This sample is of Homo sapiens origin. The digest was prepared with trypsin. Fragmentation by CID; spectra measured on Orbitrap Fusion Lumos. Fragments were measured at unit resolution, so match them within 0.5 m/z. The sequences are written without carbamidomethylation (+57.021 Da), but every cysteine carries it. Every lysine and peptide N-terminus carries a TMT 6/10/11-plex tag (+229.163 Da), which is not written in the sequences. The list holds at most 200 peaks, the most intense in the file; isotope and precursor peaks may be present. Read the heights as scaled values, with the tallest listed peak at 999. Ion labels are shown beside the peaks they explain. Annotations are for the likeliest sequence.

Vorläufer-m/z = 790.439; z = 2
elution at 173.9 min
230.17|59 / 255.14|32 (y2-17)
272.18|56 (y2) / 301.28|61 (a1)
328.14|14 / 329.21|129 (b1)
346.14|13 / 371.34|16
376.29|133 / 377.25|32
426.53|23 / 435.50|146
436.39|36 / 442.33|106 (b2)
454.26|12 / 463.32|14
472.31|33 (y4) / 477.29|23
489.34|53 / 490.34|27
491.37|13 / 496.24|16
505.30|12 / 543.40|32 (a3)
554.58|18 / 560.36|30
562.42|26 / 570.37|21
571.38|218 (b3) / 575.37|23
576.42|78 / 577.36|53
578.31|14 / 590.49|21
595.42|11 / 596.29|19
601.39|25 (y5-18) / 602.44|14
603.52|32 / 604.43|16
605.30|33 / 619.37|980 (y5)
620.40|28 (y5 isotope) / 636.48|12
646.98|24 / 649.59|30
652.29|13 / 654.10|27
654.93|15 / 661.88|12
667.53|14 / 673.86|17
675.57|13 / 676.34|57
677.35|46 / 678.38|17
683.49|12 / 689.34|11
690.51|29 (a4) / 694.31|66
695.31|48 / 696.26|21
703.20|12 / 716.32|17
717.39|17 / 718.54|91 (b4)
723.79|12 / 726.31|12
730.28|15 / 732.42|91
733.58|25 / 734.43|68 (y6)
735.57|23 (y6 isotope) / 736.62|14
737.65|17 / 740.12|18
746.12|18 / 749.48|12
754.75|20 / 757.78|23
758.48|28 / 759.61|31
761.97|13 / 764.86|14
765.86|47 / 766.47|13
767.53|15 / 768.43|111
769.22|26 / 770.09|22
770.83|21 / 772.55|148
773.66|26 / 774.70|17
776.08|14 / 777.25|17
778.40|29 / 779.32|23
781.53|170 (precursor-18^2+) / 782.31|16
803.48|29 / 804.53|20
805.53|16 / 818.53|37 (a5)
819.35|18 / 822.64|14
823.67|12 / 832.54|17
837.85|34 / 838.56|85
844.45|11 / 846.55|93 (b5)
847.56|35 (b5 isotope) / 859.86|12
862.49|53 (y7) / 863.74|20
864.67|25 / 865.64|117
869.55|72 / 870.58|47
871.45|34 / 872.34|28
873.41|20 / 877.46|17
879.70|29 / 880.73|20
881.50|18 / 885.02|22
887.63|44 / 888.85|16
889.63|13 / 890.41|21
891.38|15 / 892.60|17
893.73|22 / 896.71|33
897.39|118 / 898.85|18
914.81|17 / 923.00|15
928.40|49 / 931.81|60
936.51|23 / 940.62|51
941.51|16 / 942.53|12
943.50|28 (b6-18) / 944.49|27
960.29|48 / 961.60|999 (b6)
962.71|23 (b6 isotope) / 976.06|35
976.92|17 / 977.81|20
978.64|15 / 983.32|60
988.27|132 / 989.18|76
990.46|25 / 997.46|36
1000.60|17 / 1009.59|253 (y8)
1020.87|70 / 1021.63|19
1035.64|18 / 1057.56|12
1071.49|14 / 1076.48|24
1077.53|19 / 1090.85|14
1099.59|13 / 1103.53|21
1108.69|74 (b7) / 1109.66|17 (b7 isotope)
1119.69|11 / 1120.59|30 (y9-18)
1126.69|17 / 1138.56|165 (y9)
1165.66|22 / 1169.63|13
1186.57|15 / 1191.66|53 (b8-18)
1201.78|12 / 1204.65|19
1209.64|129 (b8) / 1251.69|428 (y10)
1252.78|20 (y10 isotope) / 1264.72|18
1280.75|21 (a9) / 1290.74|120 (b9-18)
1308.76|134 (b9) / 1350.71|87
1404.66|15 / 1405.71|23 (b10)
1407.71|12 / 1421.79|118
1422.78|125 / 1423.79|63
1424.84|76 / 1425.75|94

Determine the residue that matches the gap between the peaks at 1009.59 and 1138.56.
They sit 128.97 apart, and that matches glutamate (E) (residue mass 129.04).

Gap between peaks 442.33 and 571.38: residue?
The residue mass of glutamate (E) is 129.04, which matches the gap of 129.05.

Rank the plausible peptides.
- VLEFQDFTVPR: near certain